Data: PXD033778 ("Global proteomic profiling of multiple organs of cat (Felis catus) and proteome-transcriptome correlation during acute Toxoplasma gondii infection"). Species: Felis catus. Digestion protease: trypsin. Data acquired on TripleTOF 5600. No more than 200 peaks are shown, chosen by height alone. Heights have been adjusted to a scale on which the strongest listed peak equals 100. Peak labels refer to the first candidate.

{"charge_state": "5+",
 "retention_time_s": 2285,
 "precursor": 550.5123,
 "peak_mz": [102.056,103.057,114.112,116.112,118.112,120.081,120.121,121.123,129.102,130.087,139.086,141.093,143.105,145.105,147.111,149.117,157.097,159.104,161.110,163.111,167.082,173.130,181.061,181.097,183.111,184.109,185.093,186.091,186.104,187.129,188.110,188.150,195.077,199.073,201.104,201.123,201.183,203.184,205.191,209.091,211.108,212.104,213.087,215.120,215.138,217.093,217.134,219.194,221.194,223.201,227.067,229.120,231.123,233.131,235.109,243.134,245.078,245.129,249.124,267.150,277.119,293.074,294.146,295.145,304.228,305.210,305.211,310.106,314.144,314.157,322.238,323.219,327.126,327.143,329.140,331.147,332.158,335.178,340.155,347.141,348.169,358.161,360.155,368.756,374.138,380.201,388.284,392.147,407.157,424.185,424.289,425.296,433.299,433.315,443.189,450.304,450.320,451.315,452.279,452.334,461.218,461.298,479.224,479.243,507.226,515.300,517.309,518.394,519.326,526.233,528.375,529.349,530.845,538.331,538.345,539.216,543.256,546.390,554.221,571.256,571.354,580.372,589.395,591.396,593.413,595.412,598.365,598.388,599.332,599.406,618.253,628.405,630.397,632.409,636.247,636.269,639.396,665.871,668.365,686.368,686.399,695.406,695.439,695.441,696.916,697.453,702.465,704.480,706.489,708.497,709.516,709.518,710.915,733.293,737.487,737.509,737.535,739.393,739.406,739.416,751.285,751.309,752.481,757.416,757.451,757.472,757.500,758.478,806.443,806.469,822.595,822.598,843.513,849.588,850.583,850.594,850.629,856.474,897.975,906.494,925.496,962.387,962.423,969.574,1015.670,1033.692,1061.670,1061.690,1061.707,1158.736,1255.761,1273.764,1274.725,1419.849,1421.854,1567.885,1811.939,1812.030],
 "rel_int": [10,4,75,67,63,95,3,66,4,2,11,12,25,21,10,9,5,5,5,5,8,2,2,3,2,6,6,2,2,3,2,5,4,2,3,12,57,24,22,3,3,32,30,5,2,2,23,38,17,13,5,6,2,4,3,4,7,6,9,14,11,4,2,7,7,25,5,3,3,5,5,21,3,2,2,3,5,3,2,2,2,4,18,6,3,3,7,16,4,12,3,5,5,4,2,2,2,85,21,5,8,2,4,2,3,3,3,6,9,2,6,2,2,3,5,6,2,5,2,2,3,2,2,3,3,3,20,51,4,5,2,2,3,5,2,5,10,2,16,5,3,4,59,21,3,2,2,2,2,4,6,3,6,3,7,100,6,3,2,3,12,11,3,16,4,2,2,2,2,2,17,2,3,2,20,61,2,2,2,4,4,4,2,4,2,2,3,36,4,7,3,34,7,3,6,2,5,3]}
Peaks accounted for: 451.315 -> y1, 598.388 -> y2, 695.439 -> y3, 737.509 -> b1, 850.594 -> b2, 1061.690 -> b4, 1158.736 -> b5, 1273.764 -> b6, 710.915 -> b7^2+, 1567.885 -> b8, 906.494 -> b10^2+, 580.372 -> y2-H2O, 806.469 -> y4-H2O, 571.354 -> b5-NH3^2+, 1255.761 -> b6-H2O, 897.975 -> b10-NH3^2+, 709.516 -> a1, 822.595 -> a2, 1033.692 -> a4, 327.126 -> internal-NPD, 358.161 -> internal-EDL, 360.155 -> internal-PDF, 424.185 -> internal-FFE, 751.285 -> internal-PDFFED, 102.056 -> immonium E, 305.211 -> whole tag, 114.112 -> tag reporter, 116.112 -> tag reporter, 118.112 -> tag reporter, 120.121 -> tag reporter, 121.123 -> tag reporter
Possible peptides: {"(+304.21)-K(+304.21)IPNPDFFEDLEPFK(+304.21)": 0.99}
Modifications: an iTRAQ 8-plex tag on the N-terminus, an iTRAQ 8-plex tag on K1 and an iTRAQ 8-plex tag on K15
Explained intensity: 41%
Cleavages seen: 11 of 14
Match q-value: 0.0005
Organism: Felis catus
Residues whose order the peaks leave open: P3-N4, E9-D10, L11-E12